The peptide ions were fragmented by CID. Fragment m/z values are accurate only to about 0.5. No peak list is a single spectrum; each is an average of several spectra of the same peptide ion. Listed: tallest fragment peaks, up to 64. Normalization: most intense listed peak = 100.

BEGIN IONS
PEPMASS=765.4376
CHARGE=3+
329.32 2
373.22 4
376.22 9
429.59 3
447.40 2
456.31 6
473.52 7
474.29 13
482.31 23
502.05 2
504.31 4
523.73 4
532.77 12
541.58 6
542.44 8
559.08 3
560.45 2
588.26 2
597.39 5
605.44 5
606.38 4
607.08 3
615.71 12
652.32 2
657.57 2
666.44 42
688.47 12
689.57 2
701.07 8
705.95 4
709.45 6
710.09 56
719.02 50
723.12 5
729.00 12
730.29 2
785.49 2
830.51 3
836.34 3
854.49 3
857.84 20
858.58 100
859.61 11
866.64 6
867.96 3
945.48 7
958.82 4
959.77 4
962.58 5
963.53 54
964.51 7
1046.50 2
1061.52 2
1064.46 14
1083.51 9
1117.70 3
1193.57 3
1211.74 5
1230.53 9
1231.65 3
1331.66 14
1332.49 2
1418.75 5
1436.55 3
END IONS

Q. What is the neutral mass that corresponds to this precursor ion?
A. By the relation M = (m/z − 1.00728) × 3, M is 2293.291 Da.

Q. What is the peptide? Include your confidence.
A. {"(tmt)-VVLFAVPGAFTPTC(cam)TQK(tmt)": 0.99}

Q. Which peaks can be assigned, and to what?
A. b1 (329.32), y1 (376.22), y6^2+ (482.31), y2 (504.31), y7^2+ (532.77), b9^2+ (542.44), y3 (605.44), b10^2+ (615.71), b11^2+ (666.44), b4 (688.47), b4 isotope (689.57), b12-H2O^2+ (705.95), y11-H2O^2+ (710.09), y11^2+ (719.02), b6 (858.58), b6 isotope (859.61), y6-H2O (945.48), y6 (963.53), y6 isotope (964.51), y7-H2O (1046.50), y7 (1064.46), b9 (1083.51), y8-H2O (1193.57), y8 (1211.74), b10 (1230.53), b10 isotope (1231.65), b11 (1331.66), b11 isotope (1332.49), y11 (1436.55)

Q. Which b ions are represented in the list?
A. b1, b4, b6, b9, b10 and b11.